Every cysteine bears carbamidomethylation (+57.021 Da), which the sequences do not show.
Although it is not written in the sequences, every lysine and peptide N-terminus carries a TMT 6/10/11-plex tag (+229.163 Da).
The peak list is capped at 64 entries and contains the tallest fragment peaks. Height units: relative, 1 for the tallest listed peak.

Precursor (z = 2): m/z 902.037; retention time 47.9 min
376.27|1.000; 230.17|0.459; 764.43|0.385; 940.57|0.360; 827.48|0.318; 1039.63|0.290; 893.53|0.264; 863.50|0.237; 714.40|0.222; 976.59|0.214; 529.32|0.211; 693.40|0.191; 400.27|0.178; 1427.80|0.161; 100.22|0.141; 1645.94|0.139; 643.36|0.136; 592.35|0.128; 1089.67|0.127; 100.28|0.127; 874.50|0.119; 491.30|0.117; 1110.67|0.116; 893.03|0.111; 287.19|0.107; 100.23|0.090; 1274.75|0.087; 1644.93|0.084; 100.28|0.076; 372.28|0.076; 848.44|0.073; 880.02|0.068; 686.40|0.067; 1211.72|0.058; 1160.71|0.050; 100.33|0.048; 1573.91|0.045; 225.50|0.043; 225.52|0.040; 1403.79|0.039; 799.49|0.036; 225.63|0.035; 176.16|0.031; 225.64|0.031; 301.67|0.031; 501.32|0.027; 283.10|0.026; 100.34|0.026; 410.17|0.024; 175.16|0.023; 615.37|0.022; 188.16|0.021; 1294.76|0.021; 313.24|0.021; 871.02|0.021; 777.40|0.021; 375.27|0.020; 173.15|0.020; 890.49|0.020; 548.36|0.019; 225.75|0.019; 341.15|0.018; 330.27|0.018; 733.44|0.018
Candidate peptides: {"GLENALLVATTDK": "confident"}
Modified residues: only the fixed ones
Elemental formula: C74[13C]8H141N17[15N]2O25
Calculated mass: 1802.0555 Da
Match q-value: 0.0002
From protein: Probable glycine dehydrogenase (decarboxylating) subunit 1 (gcvPA, A0A6P1ZF21)
Position in protein: 414-426
Species: Oceanidesulfovibrio marinus
Peaks accounted for: 376.27 [y1]; 491.30 [y2]; 592.35 [y3]; 693.40 [y4]; 764.43 [y5]; 863.50 [y6]; 976.59 [y7]; 1089.67 [y8]; 1160.71 [y9]; 1274.75 [y10]; 1403.79 [y11]; 287.19 [b1]; 400.27 [b2]; 529.32 [b3]; 643.36 [b4]; 714.40 [b5]; 827.48 [b6]; 940.57 [b7]; 1039.63 [b8]; 1110.67 [b9]; 1211.72 [b10]; 1427.80 [b12]; 1294.76 [b11-H2O]; 372.28 [a2]; 501.32 [a3]; 615.37 [a4]; 686.40 [a5]; 799.49 [a6]; 893.03 [parent-H2O++]; 893.53 [parent-NH3++]; 230.17 [tag ion]

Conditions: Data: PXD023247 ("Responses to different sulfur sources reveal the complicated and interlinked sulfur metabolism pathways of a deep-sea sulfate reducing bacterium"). The specimen is from Oceanidesulfovibrio marinus. The sample: run type: fraction series; strain: CS1; material: cells. Digested with trypsin. Fragmentation by HCD; spectra measured on Q Exactive Plus.